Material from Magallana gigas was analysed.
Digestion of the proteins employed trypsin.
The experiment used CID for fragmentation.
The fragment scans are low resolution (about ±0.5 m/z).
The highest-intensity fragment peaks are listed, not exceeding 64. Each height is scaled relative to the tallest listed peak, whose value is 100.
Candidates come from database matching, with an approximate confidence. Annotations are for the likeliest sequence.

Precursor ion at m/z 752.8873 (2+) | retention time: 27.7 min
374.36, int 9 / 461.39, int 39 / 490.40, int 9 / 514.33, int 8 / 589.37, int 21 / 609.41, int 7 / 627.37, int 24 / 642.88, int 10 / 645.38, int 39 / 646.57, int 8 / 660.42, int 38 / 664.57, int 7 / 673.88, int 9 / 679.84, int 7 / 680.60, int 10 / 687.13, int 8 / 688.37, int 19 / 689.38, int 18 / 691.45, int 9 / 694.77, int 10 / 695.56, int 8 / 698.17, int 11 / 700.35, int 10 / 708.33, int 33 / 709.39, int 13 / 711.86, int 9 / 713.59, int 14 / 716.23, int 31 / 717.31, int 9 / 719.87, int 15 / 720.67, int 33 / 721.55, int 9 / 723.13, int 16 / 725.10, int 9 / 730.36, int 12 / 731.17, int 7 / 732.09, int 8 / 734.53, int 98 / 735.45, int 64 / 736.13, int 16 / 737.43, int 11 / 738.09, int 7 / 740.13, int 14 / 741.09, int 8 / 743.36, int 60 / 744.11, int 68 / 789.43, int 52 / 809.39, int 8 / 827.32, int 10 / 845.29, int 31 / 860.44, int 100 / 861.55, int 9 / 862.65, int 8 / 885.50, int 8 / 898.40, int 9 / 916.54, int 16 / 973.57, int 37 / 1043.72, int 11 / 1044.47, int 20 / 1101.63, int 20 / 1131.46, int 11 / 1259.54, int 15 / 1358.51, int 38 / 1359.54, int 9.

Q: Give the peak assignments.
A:
y3+ +QVK 374.36
y4+ +S 461.39
y5+ +Q 589.37
y6+ +A 660.42
y7+ +E 789.43
y8+ +A 860.44
y9+ +I 973.57
y10+ +Q 1101.63
y13++ +SSA 673.88
b7+ 645.38
b9+ +AE 845.29
b10+ +A 916.54
b11+ +Q 1044.47
b12+ +S 1131.46
b6-H2O+ 514.33
b7-H2O+ 627.37
b9-H2O+ 827.32
b10-H2O+ 898.40
a8+ 688.37
b13+ or y12+ 1259.54
precursor-H2O++ 744.11
b7+ isotope 646.57
y8+ isotope 861.55

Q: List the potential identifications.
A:
1. SASSAQIAEAQSQVK | confident, 99%

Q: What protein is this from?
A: Ribosome-binding protein 1 (CGI_10004563, K1PHS4), residues 773 to 787 (shared; other genes: 4).

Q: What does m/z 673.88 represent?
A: m/z 673.88 is due to y13++, that is, the last 13 residues (SSAQIAEAQSQVK), charge 2+.

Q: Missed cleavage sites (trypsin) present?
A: None present.

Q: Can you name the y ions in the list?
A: y3, y4, y5, y6, y7, y8, y9, y10 and y13.